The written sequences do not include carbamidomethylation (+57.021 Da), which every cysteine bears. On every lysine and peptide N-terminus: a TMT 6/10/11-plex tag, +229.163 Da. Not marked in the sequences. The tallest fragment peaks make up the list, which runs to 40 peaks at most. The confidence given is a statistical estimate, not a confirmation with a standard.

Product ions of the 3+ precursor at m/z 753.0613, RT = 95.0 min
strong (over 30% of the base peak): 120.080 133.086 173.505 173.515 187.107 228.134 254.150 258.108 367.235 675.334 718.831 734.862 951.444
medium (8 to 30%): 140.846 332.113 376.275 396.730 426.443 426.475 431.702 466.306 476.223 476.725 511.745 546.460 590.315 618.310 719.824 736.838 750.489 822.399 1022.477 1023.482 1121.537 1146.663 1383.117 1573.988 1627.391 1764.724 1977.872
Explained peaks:
  187.107 y2 +PA
  618.310 b3 +ECV
  675.334 b4 +G
  822.399 b5 +F
  951.444 b6 +E
  1022.477 b7 +A
  1121.537 b8 +V
  590.315 a3
  254.150 internal PVG
  367.235 internal PVGL
  120.080 immonium F
  1023.482 b7+i
Ranking: {"ECVGFEAVQEVPVGLVQPA": "90%"}
Mods: only the fixed ones | Intensity explained: 36% | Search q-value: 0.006 | Observed mass: 2256.162 Da

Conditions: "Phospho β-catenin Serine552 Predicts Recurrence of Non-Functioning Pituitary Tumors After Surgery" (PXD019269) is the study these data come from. Organism of origin: Homo sapiens. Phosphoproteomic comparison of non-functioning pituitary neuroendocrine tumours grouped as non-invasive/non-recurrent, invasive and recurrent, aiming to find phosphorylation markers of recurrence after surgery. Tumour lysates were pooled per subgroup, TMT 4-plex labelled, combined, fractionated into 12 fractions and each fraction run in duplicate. SDS lysis of frozen tumour tissue, pooling per subgroup, trypsin digestion, TMT 4-plex labelling, basic pH RP fractionation into 12 fractions, TiO2 phosphopeptide enrichment; nanoLC-MS/MS on Orbitrap Fusion/Velos, HCD, data-dependent. The digestion used trypsin. Fragmentation = HCD.